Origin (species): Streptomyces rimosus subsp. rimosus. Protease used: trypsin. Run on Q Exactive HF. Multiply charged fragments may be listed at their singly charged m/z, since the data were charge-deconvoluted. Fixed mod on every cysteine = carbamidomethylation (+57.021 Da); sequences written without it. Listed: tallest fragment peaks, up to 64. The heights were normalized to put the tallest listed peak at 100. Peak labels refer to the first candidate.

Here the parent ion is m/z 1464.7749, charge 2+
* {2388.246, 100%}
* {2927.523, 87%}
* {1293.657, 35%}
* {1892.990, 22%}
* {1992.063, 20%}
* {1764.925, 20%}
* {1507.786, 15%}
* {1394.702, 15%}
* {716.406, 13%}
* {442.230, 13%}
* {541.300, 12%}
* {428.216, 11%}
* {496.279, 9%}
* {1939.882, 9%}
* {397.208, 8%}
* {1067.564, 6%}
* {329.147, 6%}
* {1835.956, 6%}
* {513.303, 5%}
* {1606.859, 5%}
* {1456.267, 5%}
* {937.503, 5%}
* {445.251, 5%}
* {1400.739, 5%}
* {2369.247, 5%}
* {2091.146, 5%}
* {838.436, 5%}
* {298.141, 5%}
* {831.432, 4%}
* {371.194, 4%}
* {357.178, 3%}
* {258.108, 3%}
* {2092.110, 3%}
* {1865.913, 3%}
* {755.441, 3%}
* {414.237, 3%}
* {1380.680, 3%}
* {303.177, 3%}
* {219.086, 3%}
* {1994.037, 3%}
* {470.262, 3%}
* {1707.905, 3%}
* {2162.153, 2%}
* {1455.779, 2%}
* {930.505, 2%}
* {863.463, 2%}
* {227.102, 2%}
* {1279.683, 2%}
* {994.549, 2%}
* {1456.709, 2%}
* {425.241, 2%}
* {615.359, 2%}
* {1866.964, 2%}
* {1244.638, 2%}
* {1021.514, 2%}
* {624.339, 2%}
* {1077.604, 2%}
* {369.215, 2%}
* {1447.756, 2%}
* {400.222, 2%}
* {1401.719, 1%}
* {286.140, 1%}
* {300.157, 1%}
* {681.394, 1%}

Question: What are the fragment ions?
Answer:
303.18 y3+ +GAR
445.25 y5+ +AA
615.36 y7+ +AV
716.41 y8+ +T
831.43 y9+ +D
930.51 y10+ +V
1067.56 y11+ +H
1293.66 y13+ +PE
1394.70 y14+ +T
1507.79 y15+ +L
1606.86 y16+ +V
1707.91 y17+ +T
1764.93 y18+ +G
1835.96 y19+ +A
1892.99 y20+ +G
1992.06 y21+ +V
2091.15 y22+ +V
2162.15 y23+ +A
2388.25 y25+ +PE
1279.68 y27++ +AV
371.19 b4+
442.23 b5+ +A
541.30 b6+ +V
838.44 b9+ +PEA
937.50 b10+ +V
414.24 a5+
513.30 a6+
1455.78 prec-H2O++
1456.27 prec-NH3++
227.10 int PE
258.11 int ADA
286.14 int DAV
298.14 int PEA
300.16 int IAD
357.18 int ADAV
397.21 int AVPE
496.28 int PEAVV

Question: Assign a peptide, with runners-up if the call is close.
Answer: AIADAVPEAVVGAGTVLTPEHVDTAVAAGAR (99%)

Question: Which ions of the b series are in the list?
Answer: b4, b5, b6, b9 and b10.